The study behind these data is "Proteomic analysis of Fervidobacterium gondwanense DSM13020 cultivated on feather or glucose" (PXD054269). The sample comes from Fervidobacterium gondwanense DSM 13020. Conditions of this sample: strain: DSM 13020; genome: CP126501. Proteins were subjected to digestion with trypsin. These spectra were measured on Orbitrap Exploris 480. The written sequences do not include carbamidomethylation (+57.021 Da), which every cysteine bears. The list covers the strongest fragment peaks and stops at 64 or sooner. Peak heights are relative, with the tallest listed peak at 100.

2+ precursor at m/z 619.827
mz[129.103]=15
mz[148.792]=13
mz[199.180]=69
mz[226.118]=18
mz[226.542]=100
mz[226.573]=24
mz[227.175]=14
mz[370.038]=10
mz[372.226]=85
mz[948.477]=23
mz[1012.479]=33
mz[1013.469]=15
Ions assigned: 372.226 is y3, 199.180 is a2, 1012.479 is y9, 948.477 is y9-CH4SO, 226.118 is int. PQ, 129.103 is y1-H2O, 227.175 is b2
Plausible peptides:
#1 IISSGM(ox)YVPQK - 0.60
Measured neutral mass: 1237.639 Da